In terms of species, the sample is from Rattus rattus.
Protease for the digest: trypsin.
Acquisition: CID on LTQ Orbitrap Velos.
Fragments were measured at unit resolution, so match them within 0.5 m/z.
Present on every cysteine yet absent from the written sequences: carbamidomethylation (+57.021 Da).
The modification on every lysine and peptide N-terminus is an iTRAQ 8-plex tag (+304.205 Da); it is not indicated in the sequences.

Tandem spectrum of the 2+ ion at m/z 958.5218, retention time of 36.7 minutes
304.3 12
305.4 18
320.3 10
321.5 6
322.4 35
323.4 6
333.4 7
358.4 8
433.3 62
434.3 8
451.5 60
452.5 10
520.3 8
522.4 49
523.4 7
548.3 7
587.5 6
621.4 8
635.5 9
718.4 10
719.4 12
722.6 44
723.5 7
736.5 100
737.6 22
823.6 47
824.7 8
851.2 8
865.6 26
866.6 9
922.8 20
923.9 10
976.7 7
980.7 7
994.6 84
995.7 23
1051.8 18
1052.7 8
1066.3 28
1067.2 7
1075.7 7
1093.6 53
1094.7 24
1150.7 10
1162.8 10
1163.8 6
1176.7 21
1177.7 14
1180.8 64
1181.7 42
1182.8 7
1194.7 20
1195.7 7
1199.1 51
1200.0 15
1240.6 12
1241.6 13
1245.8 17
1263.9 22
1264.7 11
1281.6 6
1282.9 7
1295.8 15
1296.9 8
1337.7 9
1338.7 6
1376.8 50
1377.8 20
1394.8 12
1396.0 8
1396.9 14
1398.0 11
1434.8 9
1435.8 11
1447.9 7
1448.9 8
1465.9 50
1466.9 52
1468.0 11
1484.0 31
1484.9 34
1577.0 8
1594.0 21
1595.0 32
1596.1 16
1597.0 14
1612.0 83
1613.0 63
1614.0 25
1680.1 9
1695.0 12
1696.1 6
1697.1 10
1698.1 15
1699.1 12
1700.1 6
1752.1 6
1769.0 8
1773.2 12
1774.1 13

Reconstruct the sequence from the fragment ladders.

The precursor has m/z 958.5218 and charge 2+, which gives a neutral mass of 1915.029 Da.

Reading the y ions from the C-terminus, with water plus a proton (19.018) as the start:
y1 451.5: +432.5 = K(+304.21)
y2 522.4: +70.9 = A
y3 635.5: +113.1 = L/I
y4 722.6: +87.1 = S
y5 823.6: +101.0 = T
y6 922.8: +99.2 = V
y7 1051.8: +129.0 = E
y8 1180.8: +129.0 = E
y9 1295.8: +115.0 = D
y10 1396.9: +101.1 = T
y11 1484.0: +87.1 = S
Delta (MH+ - last y): 432.0 = Q with the terminal +304.21

The b series goes from the N-terminus, and its starting value is a proton (1.007):
b1 433.3: +432.3 = Q with the terminal +304.21
b2 520.3: +87.0 = S
b3 621.4: +101.1 = T
b4 736.5: +115.1 = D
b5 865.6: +129.1 = E
b6 994.6: +129.0 = E
b7 1093.6: +99.0 = V
b8 1194.7: +101.1 = T
b9 1281.6: +86.9 = S
b10 1394.8: +113.2 = L/I
b11 1465.9: +71.1 = A
Difference between MH+ less water and the last b ion: 432.1 = K(+304.21)

Peptide: QSTDEEVTSLAK | calculated mass: 1915.036 Da. The mass differences alone cannot distinguish L from I.

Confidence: near certain
Annotated peaks: b4 = 736.5, b6 = 994.6, y8 = 1180.8, b1 = 433.3, y1 = 451.5, b7 = 1093.6, y11-NH3 = 1466.9, b10-H2O = 1376.8, b11 = 1465.9, y2 = 522.4, y5 = 823.6, y4 = 722.6, y8 13C = 1181.7, y11 13C = 1484.9, y11 = 1484.0, b5 = 865.6, b7 13C = 1094.7, b6 13C = 995.7, b4 13C = 737.6, b8-H2O = 1176.7, b8 = 1194.7, y6 = 922.8, y7 = 1051.8, y9 = 1295.8, y10 = 1396.9, b4-NH3 = 719.4, b10 = 1394.8, y11-NH3 13C = 1468.0, y10 13C = 1398.0, y1 13C = 452.5, y6 13C = 923.9, y8-H2O = 1162.8, b5 13C = 866.6, y3 = 635.5, b11-NH3 = 1448.9, y5 13C = 824.7, b2 = 520.3, y9 13C = 1296.9, b3 = 621.4, y7 13C = 1052.7, y4 13C = 723.5, b8 13C = 1195.7, b7-H2O = 1075.7, b11-H2O = 1447.9, b6-H2O = 976.7, y2 13C = 523.4, b9 = 1281.6